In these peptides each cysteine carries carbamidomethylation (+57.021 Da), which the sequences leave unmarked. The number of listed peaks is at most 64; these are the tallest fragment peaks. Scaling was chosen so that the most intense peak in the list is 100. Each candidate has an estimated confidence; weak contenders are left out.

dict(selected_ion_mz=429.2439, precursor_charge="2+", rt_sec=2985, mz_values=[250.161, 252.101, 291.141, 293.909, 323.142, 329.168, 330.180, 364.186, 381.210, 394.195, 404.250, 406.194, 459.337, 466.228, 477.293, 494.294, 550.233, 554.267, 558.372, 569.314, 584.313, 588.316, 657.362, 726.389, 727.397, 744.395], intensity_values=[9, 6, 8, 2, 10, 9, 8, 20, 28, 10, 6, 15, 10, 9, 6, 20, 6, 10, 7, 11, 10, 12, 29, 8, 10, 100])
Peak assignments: 381.210 = y3 | 494.294 = y4 | 657.362 = y5 | 744.395 = y6 | 364.186 = b3 | 726.389 = y6-H2O
Candidate: ISYLFSK (secure)
PTMs: none
Bonds covered: 4 of 6
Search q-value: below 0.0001
Order not shown by the fragments: F5-K7

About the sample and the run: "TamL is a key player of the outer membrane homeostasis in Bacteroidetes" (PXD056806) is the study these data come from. The sample was prepared from Flavobacterium johnsoniae. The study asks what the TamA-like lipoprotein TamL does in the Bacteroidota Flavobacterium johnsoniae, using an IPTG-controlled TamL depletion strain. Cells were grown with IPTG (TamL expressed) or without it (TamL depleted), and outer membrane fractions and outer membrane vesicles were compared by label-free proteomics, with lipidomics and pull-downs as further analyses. Experimental condition: medium: CYE medium. Digestion enzyme: trypsin. MS instrument: timsTOF Pro.